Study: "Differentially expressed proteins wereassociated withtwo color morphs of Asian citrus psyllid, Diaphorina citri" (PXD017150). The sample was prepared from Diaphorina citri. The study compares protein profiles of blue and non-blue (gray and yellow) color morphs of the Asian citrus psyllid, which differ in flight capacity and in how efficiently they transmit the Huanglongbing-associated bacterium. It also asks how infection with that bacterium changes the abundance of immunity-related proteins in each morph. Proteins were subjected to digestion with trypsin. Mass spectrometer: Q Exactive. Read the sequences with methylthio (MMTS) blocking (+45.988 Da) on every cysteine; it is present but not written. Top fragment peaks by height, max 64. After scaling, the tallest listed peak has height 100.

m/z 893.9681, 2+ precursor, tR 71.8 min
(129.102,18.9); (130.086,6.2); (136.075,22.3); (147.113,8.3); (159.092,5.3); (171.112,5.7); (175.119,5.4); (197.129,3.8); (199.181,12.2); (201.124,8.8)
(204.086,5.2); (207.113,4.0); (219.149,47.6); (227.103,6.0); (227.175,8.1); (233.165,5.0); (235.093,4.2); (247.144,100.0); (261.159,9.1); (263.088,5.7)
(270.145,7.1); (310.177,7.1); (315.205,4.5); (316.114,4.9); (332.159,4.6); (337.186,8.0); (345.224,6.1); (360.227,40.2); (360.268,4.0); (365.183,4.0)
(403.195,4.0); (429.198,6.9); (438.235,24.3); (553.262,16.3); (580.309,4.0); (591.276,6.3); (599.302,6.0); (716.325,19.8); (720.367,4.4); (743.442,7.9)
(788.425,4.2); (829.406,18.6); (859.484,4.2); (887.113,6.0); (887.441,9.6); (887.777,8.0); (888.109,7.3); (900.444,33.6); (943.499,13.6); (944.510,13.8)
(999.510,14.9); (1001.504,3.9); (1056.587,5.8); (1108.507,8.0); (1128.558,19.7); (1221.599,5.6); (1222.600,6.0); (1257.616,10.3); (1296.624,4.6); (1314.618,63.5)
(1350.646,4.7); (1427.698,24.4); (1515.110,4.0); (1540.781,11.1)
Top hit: VFLLGEEVALYDGAYK (confidence 99%)
Modified residues: none; Calculated mass: 1785.9189 Da; Mass error: +1.5 ppm; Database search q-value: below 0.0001; Protein match: Pyruvate dehydrogenase E1 component subunit beta (LOC103507242, A0A3Q0INT3); Species: Diaphorina citri; Order taken from the database: V1-F2, G13-A14
Peak assignments: 129.102 -> y1-H2O; 130.086 -> y1-NH3; 136.075 -> immonium Y; 147.113 -> y1; 171.112 -> int(LG); 199.181 -> int(LL-CO); 219.149 -> a2; 227.175 -> int(LL); 233.165 -> int(FL-CO); 247.144 -> b2; 261.159 -> int(FL); 310.177 -> y2; 316.114 -> int(GEE); 360.227 -> b3; 429.198 -> int(LGEE); 438.235 -> y4; 553.262 -> y5; 716.325 -> y6; 788.425 -> b7; 829.406 -> y7; 900.444 -> y8; 999.510 -> y9; 1128.558 -> y10; 1257.616 -> y11; 1296.624 -> y12-H2O; 1314.618 -> y12; 1427.698 -> y13; 1540.781 -> y14